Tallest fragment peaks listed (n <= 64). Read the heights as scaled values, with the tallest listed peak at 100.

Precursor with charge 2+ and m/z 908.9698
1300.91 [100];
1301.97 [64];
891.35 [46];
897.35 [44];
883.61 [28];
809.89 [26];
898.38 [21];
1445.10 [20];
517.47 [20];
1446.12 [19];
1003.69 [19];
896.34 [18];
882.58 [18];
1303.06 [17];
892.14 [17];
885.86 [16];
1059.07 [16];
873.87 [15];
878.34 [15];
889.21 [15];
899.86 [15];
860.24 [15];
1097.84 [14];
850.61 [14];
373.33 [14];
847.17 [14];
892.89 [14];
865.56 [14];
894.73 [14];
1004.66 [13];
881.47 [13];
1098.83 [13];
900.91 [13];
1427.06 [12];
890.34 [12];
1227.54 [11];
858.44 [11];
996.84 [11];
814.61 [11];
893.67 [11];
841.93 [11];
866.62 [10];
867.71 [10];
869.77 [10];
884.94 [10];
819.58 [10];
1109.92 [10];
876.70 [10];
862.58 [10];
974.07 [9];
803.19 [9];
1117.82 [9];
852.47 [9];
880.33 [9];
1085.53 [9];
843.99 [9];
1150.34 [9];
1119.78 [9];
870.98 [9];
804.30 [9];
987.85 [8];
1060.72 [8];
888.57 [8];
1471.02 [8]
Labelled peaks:
- y3 +PEK, 373.33
- y9, 1003.69
- y12 +PSI, 1300.91
- y14 +GL, 1471.02
- b5, 517.47
- b8 +PSI, 814.61
- y9 M+1, 1004.66
- y12 M+1, 1301.97
Sequence: AQFGLPSIVSEESVPEK - 0.90
Modified residues: none | Matched intensity: 24% | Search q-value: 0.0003 | Source protein: MHD domain-containing protein (SELMODRAFT_100170, D8RD97) | Protein positions: 362-378 | Order taken from the database: A1-F3, G4-L5, P6-I8, V9-V14, P15-K17

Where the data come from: Species sampled: Selaginella moellendorffii. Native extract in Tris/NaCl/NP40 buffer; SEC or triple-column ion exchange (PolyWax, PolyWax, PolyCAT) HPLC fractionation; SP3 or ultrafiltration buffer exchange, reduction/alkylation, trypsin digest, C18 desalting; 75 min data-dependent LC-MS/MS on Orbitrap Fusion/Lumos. Sample conditions: run type: fraction series; material: green tissue; extract: native protein extract, size exclusion chromatography; fraction: SEC fraction 04. The proteins were cleaved with trypsin. The mass spectrometer was Orbitrap Fusion Lumos. Expect fragment mass errors of up to 0.5 m/z.